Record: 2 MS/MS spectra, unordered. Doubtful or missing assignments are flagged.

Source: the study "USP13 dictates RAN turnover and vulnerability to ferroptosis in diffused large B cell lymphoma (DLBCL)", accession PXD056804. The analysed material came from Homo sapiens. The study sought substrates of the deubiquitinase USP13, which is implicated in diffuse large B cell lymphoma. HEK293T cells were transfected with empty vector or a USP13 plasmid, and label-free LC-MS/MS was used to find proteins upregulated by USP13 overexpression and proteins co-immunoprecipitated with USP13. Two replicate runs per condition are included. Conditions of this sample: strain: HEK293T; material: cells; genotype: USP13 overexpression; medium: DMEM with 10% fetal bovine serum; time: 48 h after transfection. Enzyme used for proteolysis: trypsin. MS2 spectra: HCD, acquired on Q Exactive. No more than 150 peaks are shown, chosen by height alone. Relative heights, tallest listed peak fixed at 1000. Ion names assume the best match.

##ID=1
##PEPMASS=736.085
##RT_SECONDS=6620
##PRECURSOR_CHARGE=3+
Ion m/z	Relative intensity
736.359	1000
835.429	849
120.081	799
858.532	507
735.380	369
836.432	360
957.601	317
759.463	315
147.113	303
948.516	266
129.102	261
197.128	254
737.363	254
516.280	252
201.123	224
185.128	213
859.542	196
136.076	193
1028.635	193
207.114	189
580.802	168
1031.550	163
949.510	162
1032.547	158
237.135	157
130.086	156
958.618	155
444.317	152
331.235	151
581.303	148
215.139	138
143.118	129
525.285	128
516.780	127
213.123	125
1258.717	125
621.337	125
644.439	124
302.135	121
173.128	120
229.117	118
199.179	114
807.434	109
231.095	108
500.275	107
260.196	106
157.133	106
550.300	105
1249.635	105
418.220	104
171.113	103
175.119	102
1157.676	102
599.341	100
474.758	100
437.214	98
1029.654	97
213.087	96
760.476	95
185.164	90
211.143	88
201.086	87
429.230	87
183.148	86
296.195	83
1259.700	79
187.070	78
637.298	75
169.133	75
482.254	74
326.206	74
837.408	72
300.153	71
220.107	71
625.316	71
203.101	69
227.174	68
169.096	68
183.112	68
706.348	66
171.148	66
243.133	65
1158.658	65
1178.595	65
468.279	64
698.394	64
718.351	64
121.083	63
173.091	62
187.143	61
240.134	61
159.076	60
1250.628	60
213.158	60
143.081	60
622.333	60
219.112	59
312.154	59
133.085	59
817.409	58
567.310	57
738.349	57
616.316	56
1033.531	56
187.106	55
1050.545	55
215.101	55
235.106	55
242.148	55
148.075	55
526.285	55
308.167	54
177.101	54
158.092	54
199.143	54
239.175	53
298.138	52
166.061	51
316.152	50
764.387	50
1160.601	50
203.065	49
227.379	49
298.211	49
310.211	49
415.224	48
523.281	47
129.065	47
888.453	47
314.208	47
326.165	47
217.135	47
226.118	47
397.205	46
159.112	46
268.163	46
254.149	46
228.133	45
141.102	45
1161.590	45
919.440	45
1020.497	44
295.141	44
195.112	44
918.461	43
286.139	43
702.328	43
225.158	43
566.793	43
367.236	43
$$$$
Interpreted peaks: {"835.429": "b8", "858.532": "y8", "836.432": "b8 M+1", "957.601": "y9", "759.463": "y7", "147.113": "y1", "948.516": "b9", "129.102": "y1-H2O", "197.128": "internal LT-H2O", "516.280": "b10-H2O 2+", "201.123": "internal SI", "185.128": "internal LA", "859.542": "y8 M+1", "1028.635": "y10", "580.802": "b11-H2O 2+", "1031.550": "b10-H2O", "1032.547": "b10-H2O M+1", "237.135": "b2", "130.086": "y1-NH3", "444.317": "y4", "331.235": "y3", "581.303": "b11-H2O 2+ M+1", "215.139": "internal LT", "143.118": "internal AV-CO", "525.285": "b10 2+", "516.780": "b10-H2O 2+ M+1", "1258.717": "y12", "621.337": "b6", "644.439": "y6", "302.135": "internal TEA", "173.128": "internal SI-CO", "199.179": "internal IL-CO", "807.434": "a8", "231.095": "internal TE", "260.196": "y2", "157.133": "internal LA-CO", "550.300": "b5", "1249.635": "b12", "418.220": "b8 2+", "171.113": "internal AV", "1157.676": "y11", "474.758": "b9 2+", "437.214": "b4", "213.087": "internal TE-H2O", "185.164": "internal VL-CO", "201.086": "internal AE", "187.070": "internal AD", "300.153": "internal LAD", "625.316": "b12 2+", "203.101": "internal TE-CO", "227.174": "internal IL", "183.112": "internal SI-H2O", "171.148": "internal VV-CO", "243.133": "internal EL", "1178.595": "b11", "718.351": "b7-H2O", "173.091": "internal AE-CO", "187.143": "internal LT-CO", "159.076": "internal AD-CO", "1250.628": "b12 M+1", "213.158": "internal VL", "219.112": "b4 2+", "817.409": "b8-H2O", "616.316": "b12-H2O 2+", "187.106": "internal DV-CO", "215.101": "internal DV", "308.167": "b3", "199.143": "internal VV", "298.138": "internal DSI-H2O", "316.152": "internal DSI", "1160.601": "b11-H2O", "203.065": "internal DS", "298.211": "internal ILA", "314.208": "y3-NH3", "286.139": "internal ADV"}
Proposed peptide: VHAELADVLTEAVVDSILAIK
Estimated confidence: high, 99%
Formula: C99H168N24O32
Explained intensity: 58%
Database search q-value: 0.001
Protein match: T-complex protein 1 subunit zeta (CCT6A, P40227)
Location: 160-180

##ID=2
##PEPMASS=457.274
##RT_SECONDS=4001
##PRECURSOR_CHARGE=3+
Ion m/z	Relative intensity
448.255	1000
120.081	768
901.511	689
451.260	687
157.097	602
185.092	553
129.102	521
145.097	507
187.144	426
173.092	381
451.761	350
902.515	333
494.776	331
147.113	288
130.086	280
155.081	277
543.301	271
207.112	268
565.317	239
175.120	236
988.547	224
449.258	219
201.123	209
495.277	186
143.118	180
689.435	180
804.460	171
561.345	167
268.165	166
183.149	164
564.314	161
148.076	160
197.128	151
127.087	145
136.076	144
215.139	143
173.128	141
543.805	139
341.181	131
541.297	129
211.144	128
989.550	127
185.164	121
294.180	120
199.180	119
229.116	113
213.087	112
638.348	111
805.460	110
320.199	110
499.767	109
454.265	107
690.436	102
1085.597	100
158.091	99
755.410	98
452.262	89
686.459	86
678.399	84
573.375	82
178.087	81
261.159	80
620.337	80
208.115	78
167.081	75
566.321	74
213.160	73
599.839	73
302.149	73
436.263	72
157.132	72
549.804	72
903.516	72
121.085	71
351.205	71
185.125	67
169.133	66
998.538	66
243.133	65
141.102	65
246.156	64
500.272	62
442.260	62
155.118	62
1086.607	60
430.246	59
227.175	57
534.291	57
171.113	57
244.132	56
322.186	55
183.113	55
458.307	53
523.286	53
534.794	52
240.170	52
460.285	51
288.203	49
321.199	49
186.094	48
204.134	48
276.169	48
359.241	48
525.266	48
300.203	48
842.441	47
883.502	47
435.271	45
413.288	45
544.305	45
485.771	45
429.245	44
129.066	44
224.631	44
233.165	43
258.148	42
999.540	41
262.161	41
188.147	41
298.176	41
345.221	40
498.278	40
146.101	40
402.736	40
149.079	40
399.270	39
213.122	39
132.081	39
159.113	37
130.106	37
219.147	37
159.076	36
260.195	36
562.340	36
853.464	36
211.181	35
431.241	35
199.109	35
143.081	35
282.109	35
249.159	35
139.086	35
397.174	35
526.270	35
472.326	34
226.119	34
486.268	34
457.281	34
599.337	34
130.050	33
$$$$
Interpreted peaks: {"901.511": "y8", "451.260": "y8 2+", "451.761": "y8 2+ M+1", "902.515": "y8 M+1", "494.776": "y9 2+", "543.301": "y10 2+", "175.120": "y1", "988.547": "y9", "495.277": "y9 2+ M+1", "543.805": "y10 2+ M+1", "989.550": "y9 M+1", "1085.597": "y10", "158.091": "y1-NH3", "452.262": "y8 2+ M+2", "903.516": "y8 M+2", "1086.607": "y10 M+1", "534.291": "y10-H2O 2+", "534.794": "y10-H2O 2+ M+1", "288.203": "y2", "883.502": "y8-H2O", "544.305": "y10 2+ M+2", "485.771": "y9-H2O 2+", "472.326": "y4", "486.268": "y9-H2O 2+ M+1"}
Proposed peptide: KRPSDVQSALLR
Estimated confidence: very low, 35%
Probable co-eluting peptide: ATLPSPDKLPGFK, charge 3, m/z 457.60; its peaks: y1 147.113, b2 173.092, y2 294.180, y3 351.205, y4 448.255, y5 561.345, y6 689.435, y7 804.460